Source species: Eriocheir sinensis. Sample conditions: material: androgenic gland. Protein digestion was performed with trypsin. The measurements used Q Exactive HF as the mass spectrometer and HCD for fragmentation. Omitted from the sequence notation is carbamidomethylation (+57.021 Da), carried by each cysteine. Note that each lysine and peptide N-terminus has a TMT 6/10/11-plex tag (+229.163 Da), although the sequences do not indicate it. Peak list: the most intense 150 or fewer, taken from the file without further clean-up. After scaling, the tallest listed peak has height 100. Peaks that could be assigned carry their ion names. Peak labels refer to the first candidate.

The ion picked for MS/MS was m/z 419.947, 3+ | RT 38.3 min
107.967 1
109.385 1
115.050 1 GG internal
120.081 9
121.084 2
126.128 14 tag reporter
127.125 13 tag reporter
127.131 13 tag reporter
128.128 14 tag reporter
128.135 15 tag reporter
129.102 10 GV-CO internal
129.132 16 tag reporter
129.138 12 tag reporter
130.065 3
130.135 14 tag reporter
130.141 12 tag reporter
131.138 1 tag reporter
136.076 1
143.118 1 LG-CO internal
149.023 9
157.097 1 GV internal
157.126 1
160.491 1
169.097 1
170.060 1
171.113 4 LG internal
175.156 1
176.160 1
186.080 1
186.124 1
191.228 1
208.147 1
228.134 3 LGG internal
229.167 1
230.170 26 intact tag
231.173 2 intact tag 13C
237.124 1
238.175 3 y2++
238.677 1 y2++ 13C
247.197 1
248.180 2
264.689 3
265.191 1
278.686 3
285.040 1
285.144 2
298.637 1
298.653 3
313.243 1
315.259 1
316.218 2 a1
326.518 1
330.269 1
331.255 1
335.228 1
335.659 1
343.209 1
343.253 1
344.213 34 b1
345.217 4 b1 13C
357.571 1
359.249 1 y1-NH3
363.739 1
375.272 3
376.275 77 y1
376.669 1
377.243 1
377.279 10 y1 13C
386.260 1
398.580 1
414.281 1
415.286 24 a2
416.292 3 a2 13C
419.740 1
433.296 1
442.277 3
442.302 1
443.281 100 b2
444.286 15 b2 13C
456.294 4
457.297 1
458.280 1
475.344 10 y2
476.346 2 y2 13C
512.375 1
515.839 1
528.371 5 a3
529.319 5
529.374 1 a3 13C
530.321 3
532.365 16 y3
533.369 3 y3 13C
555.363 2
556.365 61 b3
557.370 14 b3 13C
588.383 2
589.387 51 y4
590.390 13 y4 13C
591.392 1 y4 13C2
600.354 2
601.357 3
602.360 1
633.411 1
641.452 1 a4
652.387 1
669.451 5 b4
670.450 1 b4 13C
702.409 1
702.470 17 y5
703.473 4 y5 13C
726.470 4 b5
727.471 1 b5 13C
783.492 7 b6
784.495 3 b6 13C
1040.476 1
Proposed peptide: NVILGGVK
Estimated probability: 99%
Competing matches: none close
Molecular formula: C52[13C]8H106N12[15N]2O14 | Calculated monoisotopic mass: 1256.8222 Da | Intensity explained: 88% | Bond coverage: 7 of 7 | From protein: E1 ubiquitin-activating enzyme (M9NPG8) | Position in protein: 76-83 | Order not fixed by the main ion series: none